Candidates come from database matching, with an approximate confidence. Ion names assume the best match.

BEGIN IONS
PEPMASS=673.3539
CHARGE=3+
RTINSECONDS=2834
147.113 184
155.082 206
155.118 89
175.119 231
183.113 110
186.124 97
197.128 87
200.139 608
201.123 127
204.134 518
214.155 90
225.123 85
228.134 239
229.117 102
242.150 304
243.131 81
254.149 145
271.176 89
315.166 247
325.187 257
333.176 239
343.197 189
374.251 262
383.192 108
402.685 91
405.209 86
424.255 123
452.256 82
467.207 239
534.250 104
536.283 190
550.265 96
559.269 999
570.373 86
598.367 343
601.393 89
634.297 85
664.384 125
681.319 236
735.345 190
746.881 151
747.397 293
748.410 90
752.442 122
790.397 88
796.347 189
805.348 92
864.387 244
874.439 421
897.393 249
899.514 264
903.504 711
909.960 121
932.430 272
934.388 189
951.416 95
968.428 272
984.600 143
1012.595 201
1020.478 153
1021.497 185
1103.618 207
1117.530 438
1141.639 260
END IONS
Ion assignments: 147.113: y1 +K; 874.439: y10; 1021.497: y11 +F; 746.881: y16^2; 790.397: y17^2 +S; 909.960: y20^2 +APA; 200.139: b2 +AK; 271.176: b3 +A; 315.166: y7-NH3^2; 183.113: b2-NH3; 254.149: b3-NH3
Leading candidate: AKAPASPFGGLFGGNGGGAEKK, probability 90%
Modified residues: none
Matched intensity: 18%
Backbone bonds with an ion: 7 of 21
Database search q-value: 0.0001
From protein: Uncharacterized protein (Esi_0283_0013, D8LK88)
Position in protein: 693-714
Organism: Ectocarpus siliculosus
Precursor neutral mass: 2017.040 Da
Residues whose order the peaks leave open: A1-K2, P4-A5, P7-L11, G13-K21
Looks chimeric with: RLQTVPGFIEGK (2+), giving 204.134: y2; 333.176: y3; 598.367: b5; 752.442: b7; 899.514: b8; 1012.595: b9; 1141.639: b10

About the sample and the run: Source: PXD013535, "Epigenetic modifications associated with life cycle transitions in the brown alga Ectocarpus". Sample species: Ectocarpus siliculosus. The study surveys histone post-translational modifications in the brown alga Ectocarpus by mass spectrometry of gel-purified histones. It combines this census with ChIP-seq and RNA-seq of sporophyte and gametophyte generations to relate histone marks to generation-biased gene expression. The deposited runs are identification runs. Recorded for this sample: strain: Ec32; material: histones from isolated nuclei; extract: acid-extracted histones, SDS-PAGE gel band, protease digest. enzyme=trypsin. Setup: Q Exactive HF-X, HCD.